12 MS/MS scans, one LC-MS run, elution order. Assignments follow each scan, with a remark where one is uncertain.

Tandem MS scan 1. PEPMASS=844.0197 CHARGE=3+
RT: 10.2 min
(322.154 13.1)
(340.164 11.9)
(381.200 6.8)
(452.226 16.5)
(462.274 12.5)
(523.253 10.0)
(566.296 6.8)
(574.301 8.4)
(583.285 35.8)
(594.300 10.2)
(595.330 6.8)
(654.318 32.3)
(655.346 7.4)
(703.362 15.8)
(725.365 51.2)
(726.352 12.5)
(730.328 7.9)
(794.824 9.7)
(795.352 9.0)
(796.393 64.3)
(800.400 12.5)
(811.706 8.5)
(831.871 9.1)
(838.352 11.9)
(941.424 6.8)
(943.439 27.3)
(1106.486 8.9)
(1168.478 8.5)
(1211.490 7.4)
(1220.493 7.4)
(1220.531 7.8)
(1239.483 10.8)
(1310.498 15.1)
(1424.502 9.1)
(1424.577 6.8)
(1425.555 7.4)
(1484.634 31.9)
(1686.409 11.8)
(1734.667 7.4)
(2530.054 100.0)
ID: SKLDSES(ph)PDEAANYM(ox)AAAGSVHPS (fair); else SKLDS(ph)ESPDEAANYM(ox)AAAGSVHPS (speculative); else S(ph)KLDSESPDEAANYM(ox)AAAGSVHPS (speculative)
The fragments leave the site open.
Ion assignments (best match): [(340.164, "y3+"), (583.285, "y6+"), (654.318, "y7+"), (725.365, "y8+"), (796.393, "y9+"), (943.439, "y10+"), (1106.486, "y11+"), (1220.531, "y12+"), (1239.483, "b11+"), (1310.498, "b12+"), (1424.577, "b13+"), (1734.667, "b15+"), (322.154, "y3-H2O+"), (794.824, "y16-H2O++"), (941.424, "b9-H3PO4+"), (1211.490, "a11+"), (838.352, "parent-NH3+++"), (2530.054, "parent+")]

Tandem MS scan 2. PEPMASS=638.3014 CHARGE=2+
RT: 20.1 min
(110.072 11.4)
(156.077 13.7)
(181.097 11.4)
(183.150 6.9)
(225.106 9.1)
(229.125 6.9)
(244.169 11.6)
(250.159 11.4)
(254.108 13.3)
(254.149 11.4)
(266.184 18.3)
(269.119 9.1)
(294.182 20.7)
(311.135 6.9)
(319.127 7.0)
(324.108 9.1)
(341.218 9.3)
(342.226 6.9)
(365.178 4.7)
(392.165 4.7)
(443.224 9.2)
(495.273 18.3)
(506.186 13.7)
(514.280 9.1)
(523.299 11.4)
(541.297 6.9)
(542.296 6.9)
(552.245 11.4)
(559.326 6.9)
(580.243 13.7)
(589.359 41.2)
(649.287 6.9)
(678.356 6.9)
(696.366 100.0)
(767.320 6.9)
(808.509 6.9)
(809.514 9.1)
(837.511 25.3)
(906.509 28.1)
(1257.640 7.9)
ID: STT(ph)PIPGVSSLH (fair)
Ion assignments: [(156.077, "y1+"), (443.224, "y4+"), (542.296, "y5+"), (696.366, "y7+"), (906.509, "y9+"), (580.243, "b5+"), (678.356, "y7-H2O+"), (495.273, "y10-H3PO4++"), (552.245, "a5+"), (254.149, "PGV internal"), (541.297, "PGVSSL internal"), (110.072, "Imm-H")]

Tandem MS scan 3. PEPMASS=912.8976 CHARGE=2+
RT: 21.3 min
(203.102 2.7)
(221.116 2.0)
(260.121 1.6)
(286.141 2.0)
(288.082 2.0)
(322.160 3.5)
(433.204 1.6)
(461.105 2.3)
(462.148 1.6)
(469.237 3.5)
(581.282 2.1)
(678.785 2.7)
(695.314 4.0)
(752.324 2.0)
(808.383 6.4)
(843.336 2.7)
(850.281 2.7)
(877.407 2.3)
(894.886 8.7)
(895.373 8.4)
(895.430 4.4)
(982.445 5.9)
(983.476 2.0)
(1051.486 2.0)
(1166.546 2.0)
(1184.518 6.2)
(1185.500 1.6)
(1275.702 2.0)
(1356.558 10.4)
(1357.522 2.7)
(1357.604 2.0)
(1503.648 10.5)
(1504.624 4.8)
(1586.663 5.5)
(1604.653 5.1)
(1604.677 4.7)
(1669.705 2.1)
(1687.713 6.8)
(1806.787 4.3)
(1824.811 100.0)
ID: DGASLHNLSSSDGDFTTT (good)
Ion assignments: [(221.116, "y2+"), (322.160, "y3+"), (469.237, "y4+"), (843.336, "y8+"), (695.314, "b7+"), (808.383, "b8+"), (895.430, "b9+"), (982.445, "b10+"), (1184.518, "b12+"), (1356.558, "b14+"), (678.785, "b14++"), (1503.648, "b15+"), (752.324, "b15++"), (1604.677, "b16+"), (203.102, "y2-H2O+"), (877.407, "b9-H2O+"), (1051.486, "b11-H2O+"), (1586.663, "b16-H2O+"), (1687.713, "b17-H2O+"), (288.082, "DGD internal")]

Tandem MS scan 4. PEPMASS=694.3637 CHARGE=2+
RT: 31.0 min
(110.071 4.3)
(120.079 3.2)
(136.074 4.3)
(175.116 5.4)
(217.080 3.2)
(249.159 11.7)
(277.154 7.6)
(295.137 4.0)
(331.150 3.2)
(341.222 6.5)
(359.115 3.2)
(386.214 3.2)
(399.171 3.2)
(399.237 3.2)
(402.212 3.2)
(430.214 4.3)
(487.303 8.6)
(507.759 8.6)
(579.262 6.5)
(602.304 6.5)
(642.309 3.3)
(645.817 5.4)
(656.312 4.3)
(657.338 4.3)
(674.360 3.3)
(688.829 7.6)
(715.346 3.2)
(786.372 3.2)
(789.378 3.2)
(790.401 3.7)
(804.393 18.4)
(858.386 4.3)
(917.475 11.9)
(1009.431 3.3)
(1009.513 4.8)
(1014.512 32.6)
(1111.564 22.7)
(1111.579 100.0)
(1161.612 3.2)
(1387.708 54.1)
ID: YLPPLSDDQIAR (firm)
Ion assignments: [(175.116, "y1+"), (487.303, "y4+"), (804.393, "y7+"), (917.475, "y8+"), (1014.512, "y9+"), (507.759, "y9++"), (1111.579, "y10+"), (277.154, "b2+"), (786.372, "y7-H2O+"), (249.159, "a2+"), (136.074, "Imm-Y")]

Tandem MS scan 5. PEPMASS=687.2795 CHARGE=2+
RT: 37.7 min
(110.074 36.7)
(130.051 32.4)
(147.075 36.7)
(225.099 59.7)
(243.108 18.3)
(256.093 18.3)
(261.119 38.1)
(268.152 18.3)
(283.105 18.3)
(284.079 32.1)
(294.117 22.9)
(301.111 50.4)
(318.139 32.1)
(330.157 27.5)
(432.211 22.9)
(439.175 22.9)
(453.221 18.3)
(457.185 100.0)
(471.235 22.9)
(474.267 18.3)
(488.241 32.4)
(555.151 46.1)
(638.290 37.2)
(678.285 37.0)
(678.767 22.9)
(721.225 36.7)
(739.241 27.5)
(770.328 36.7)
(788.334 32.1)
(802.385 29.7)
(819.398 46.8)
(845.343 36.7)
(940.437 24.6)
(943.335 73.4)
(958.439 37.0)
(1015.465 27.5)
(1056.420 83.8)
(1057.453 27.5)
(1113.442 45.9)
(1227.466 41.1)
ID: HSS(ph)YPSFGLGNQ (good); else HS(ph)SYPSFGLGNQ (speculative)
The fragments leave the site open.
Ion assignments (best match): [(147.075, "y1+"), (261.119, "y2+"), (318.139, "y3+"), (488.241, "y5+"), (819.398, "y8+"), (225.099, "b2+"), (555.151, "b4+"), (739.241, "b6+"), (943.335, "b8+"), (1056.420, "b9+"), (1113.442, "b10+"), (1227.466, "b11+"), (130.051, "y1-NH3+"), (243.108, "y2-H2O+"), (301.111, "y3-NH3+"), (802.385, "y8-NH3+"), (294.117, "b3-H3PO4+"), (457.185, "b4-H3PO4+"), (721.225, "b6-H2O+"), (788.334, "b7-H3PO4+"), (845.343, "b8-H3PO4+"), (958.439, "b9-H3PO4+"), (1015.465, "b10-H3PO4+"), (638.290, "parent-H3PO4++"), (678.285, "parent-H2O++"), (678.767, "parent-NH3++"), (110.074, "Imm-H")]

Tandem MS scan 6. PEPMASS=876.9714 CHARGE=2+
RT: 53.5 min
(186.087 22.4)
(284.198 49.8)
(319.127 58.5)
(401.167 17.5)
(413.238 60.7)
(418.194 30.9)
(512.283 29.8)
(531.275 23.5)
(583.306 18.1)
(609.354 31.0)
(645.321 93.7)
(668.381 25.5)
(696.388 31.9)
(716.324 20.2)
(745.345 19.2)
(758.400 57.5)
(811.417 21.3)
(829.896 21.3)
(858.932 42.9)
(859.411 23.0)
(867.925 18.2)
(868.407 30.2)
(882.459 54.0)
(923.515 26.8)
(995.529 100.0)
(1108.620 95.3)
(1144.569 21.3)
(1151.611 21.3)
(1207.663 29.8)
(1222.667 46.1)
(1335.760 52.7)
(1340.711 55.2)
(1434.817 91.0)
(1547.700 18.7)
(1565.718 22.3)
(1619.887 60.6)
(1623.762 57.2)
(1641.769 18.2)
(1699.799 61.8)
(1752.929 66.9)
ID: GLIEPVSDAIINLVNAD (firm)
Ion assignments: [(319.127, "y3+"), (418.194, "y4+"), (531.275, "y5+"), (645.321, "y6+"), (758.400, "y7+"), (1144.569, "y11+"), (1340.711, "y13+"), (284.198, "b3+"), (413.238, "b4+"), (609.354, "b6+"), (696.388, "b7+"), (811.417, "b8+"), (882.459, "b9+"), (995.529, "b10+"), (1108.620, "b11+"), (1222.667, "b12+"), (1335.760, "b13+"), (1434.817, "b14+"), (1619.887, "b16+"), (401.167, "y4-NH3+"), (1752.929, "parent+"), (186.087, "NA internal"), (583.306, "PVSDAI internal")]

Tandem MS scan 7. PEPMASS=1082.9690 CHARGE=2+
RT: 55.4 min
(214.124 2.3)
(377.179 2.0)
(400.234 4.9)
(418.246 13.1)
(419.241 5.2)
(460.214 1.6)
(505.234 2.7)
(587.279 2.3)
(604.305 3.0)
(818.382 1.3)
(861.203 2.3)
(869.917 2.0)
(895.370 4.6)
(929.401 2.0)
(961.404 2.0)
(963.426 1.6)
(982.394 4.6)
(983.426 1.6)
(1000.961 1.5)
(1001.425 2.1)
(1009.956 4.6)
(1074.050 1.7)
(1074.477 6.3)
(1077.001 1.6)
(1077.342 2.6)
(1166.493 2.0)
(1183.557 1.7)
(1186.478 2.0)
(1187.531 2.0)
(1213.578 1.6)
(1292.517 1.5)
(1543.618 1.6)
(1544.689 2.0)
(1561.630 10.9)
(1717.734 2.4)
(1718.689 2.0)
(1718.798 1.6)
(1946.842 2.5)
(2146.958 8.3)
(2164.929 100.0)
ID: VNYAGVSTNNYSPDELEAAE, carrying a sodium ion in place of a proton (+21.982 Da) at an undetermined site (tentative)
Ion assignments: [(895.370, "y8+"), (982.394, "y9+"), (1561.630, "y14+"), (1717.734, "y16+"), (377.179, "b3+"), (505.234, "b5+"), (604.305, "b6+"), (1183.557, "b11+"), (1946.842, "b18+"), (1543.618, "y14-H2O+"), (587.279, "b6-NH3+"), (1166.493, "b11-NH3+"), (2164.929, "parent+")]

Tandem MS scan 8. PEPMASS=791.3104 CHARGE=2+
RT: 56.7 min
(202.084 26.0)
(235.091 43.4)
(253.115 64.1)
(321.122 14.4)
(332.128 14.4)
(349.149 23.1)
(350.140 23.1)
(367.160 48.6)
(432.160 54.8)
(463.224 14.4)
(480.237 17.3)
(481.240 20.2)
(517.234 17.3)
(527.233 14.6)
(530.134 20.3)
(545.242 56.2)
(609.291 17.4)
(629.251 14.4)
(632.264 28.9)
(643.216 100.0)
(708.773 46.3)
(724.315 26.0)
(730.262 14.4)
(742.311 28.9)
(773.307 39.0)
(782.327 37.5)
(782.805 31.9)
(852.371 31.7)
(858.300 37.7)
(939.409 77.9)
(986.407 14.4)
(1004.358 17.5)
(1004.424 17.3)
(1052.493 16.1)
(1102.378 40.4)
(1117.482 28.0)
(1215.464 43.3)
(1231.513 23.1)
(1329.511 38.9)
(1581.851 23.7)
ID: S(ph)M(ox)SQLSQDEINSF (fair); else SM(ox)S(ph)QLSQDEINSF (speculative)
The fragments leave the site open.
Ion assignments (best match): [(253.115, "y2+"), (367.160, "y3+"), (480.237, "y4+"), (609.291, "y5+"), (724.315, "y6+"), (852.371, "y7+"), (939.409, "y8+"), (1052.493, "y9+"), (530.134, "b4+"), (643.216, "b5+"), (730.262, "b6+"), (858.300, "b7+"), (1102.378, "b9+"), (1215.464, "b10+"), (1329.511, "b11+"), (349.149, "y3-H2O+"), (350.140, "y3-NH3+"), (463.224, "y4-NH3+"), (432.160, "b4-H3PO4+"), (545.242, "b5-H3PO4+"), (632.264, "b6-H3PO4+"), (1117.482, "b10-H3PO4+"), (1231.513, "b11-H3PO4+"), (742.311, "parent-H3PO4++"), (782.805, "parent-NH3++"), (202.084, "NS internal")]

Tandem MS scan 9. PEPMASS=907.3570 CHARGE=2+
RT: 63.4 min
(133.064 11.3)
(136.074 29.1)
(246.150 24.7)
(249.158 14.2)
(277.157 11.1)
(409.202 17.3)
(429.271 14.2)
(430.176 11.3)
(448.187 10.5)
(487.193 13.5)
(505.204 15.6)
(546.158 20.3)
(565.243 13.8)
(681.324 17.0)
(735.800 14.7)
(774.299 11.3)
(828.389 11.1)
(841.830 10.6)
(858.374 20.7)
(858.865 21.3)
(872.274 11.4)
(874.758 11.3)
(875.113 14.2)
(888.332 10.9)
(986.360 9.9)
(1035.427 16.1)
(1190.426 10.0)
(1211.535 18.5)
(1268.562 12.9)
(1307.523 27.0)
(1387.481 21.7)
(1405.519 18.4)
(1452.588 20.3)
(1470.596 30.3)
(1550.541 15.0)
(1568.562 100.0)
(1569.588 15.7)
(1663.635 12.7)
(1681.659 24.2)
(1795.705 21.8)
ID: YGS(ph)GTGPGDNFGSQYLN (good); else YGSGT(ph)GPGDNFGSQYLN (speculative)
The fragments leave the site open.
Ion assignments (best match): [(409.202, "y3+"), (681.324, "y6+"), (828.389, "y7+"), (1211.535, "y11+"), (1268.562, "y12+"), (546.158, "b5+"), (872.274, "b9+"), (1190.426, "b12+"), (1405.519, "b14+"), (1568.562, "b15+"), (1681.659, "b16+"), (448.187, "b5-H3PO4+"), (505.204, "b6-H3PO4+"), (774.299, "b9-H3PO4+"), (888.332, "b10-H3PO4+"), (1035.427, "b11-H3PO4+"), (1307.523, "b14-H3PO4+"), (1387.481, "b14-H2O+"), (1470.596, "b15-H3PO4+"), (1550.541, "b15-H2O+"), (1663.635, "b16-H2O+"), (858.374, "parent-H3PO4++"), (249.158, "YL-CO internal"), (277.157, "YL internal"), (136.074, "Imm-Y")]

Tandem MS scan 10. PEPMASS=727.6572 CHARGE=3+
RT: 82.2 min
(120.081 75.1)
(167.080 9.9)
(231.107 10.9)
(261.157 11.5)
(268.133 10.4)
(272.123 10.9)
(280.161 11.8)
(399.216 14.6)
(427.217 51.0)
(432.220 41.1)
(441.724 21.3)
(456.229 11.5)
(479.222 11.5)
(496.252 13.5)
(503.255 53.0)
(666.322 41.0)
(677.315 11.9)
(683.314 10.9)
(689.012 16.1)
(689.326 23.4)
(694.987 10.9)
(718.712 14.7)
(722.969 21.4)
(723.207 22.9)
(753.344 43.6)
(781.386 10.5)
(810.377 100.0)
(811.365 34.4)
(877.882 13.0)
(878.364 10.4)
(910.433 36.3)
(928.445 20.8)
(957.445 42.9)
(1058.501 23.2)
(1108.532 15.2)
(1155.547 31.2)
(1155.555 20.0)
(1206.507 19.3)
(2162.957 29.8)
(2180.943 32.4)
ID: PSLEPSTS(ph)FPTFGSYAGNNK (tentative); else PSLEPS(ph)TSFPTFGSYAGNNK (speculative); else PSLEPST(ph)SFPTFGSYAGNNK (speculative)
The fragments leave the site open.
Ion assignments (best match): [(261.157, "y2+"), (432.220, "y4+"), (503.255, "y5+"), (666.322, "y6+"), (753.344, "y7+"), (810.377, "y8+"), (957.445, "y9+"), (479.222, "y9++"), (1058.501, "y10+"), (1155.547, "y11+"), (877.882, "y16++"), (427.217, "b4+"), (167.080, "b2-H2O+"), (280.161, "b3-H2O+"), (781.386, "b8-H3PO4+"), (928.445, "b9-H3PO4+"), (1206.507, "b11-H2O+"), (694.987, "parent-H3PO4+++"), (120.081, "Imm-F")]

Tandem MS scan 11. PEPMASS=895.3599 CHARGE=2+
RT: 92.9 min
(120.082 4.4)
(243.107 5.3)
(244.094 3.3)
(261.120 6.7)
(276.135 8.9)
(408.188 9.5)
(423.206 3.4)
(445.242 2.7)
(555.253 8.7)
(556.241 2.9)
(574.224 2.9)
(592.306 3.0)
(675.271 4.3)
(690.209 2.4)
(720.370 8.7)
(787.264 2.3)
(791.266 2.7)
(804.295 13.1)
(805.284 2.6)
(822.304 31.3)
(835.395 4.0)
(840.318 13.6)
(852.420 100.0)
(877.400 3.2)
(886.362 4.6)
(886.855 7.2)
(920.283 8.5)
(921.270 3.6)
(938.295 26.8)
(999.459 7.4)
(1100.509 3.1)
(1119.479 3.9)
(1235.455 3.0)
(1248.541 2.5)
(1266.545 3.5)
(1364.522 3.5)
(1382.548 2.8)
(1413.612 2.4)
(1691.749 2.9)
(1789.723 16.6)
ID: TSS(ph)YGNTM(ox)PSLFFQN (speculative); else TSSY(ph)GNTM(ox)PSLFFQN (speculative); else TS(ph)SYGNTM(ox)PSLFFQN (speculative); else T(ph)SSYGNTM(ox)PSLFFQN (speculative)
The fragments leave the site open.
Ion assignments (best match): [(261.120, "y2+"), (408.188, "y3+"), (555.253, "y4+"), (852.420, "y7+"), (999.459, "y8+"), (1100.509, "y9+"), (690.209, "b6+"), (791.266, "b7+"), (938.295, "b8+"), (1235.455, "b11+"), (1382.548, "b12+"), (243.107, "y2-H2O+"), (244.094, "y2-NH3+"), (835.395, "y7-NH3+"), (840.318, "b8-H3PO4+"), (920.283, "b8-H2O+"), (921.270, "b8-NH3+"), (1364.522, "b12-H2O+"), (886.362, "parent-H2O++"), (886.855, "parent-NH3++"), (1789.723, "parent+"), (276.135, "FQ internal"), (423.206, "FFQ internal"), (445.242, "PSLF internal"), (720.370, "PSLFFQ internal"), (120.082, "Imm-F")]

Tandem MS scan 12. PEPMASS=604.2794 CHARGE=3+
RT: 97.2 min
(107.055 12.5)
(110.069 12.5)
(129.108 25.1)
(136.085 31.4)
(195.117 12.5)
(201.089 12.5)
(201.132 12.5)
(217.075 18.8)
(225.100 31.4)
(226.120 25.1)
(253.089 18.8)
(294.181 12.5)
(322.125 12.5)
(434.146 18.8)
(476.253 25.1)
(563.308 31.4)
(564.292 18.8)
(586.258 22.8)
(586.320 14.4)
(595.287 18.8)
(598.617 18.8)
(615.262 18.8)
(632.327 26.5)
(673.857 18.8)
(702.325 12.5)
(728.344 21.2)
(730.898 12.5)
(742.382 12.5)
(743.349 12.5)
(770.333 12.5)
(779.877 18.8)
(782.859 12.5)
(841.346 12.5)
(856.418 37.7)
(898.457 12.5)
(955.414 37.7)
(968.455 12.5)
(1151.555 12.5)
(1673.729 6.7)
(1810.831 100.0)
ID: DHPQHLQPQS(ph)PTAFK (tentative)
Ion assignments: [(294.181, "y2+"), (563.308, "y5+"), (955.414, "y8+"), (779.877, "y13++"), (253.089, "b2+"), (615.262, "b5+"), (728.344, "b6+"), (856.418, "b7+"), (841.346, "y7-NH3+"), (730.898, "y13-H3PO4++"), (225.100, "a2+"), (1810.831, "parent+"), (110.069, "Imm-H")]

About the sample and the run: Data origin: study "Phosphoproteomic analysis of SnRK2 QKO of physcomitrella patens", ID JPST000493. Sample details: organism: Physcomitrella patens. Digestion enzyme: trypsin. Instrument: TripleTOF 5600.